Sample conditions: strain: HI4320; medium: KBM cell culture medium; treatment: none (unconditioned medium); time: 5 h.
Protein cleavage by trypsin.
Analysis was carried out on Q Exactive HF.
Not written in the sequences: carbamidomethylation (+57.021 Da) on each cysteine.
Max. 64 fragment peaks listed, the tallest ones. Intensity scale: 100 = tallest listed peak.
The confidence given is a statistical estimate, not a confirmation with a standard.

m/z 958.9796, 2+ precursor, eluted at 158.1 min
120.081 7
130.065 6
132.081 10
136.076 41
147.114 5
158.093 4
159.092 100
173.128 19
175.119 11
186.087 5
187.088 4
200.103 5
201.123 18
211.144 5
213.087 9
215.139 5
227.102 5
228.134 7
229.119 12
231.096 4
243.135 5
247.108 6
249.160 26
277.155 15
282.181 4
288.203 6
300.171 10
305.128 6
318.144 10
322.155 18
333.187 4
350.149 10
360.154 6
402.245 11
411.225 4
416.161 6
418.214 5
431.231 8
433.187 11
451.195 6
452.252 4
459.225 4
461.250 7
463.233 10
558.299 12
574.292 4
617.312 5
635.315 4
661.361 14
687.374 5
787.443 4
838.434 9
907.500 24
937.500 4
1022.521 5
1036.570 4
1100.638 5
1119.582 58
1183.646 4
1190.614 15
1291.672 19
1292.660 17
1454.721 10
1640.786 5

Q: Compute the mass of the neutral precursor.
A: Computed: 1915.945 Da. Method: (m/z − 1.00728) × 2.

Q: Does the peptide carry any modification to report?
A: No, none.

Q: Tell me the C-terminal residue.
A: Arginine (R)

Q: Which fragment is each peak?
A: 175.119 is y1+ +R, 333.187 is y3+ +GT, 461.250 is y5+ +GA, 661.361 is y7+ +SL, 907.500 is y9+ +FV, 1022.521 is y10+ +D, 1119.582 is y11+ +P, 1190.614 is y12+ +A, 1291.672 is y13+ +T, 1454.721 is y14+ +Y, 1640.786 is y15+ +W, 277.155 is b2+ +YL, 463.233 is b3+ +W, 158.093 is y1-NH3+, 249.160 is a2+, 173.128 is SL-CO internal, 186.087 is GAG internal, 201.123 is SL internal, 213.087 is PD internal, 300.171 is LW internal, 322.155 is WY-CO internal, 350.149 is WY internal, 360.154 is PDF internal, 433.187 is WYT-H2O internal, 451.195 is WYT internal, 459.225 is PDFV internal, 120.081 is immonium F, 136.076 is immonium Y, 159.092 is immonium W

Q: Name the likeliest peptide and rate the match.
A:
  YLWYTAPDFVSLGAGTR	99%

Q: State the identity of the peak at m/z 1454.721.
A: Ion y14+ is the peak at m/z 1454.721: the last 14 residues (YTAPDFVSLGAGTR), charge 1+.

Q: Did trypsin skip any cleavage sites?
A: Zero missed sites.

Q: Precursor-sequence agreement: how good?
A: A theoretical m/z of 958.9807 puts the error at -1.1 ppm.

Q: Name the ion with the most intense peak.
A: The ion immonium W gives the peak at m/z 159.092; it corresponds to the immonium ion of tryptophan.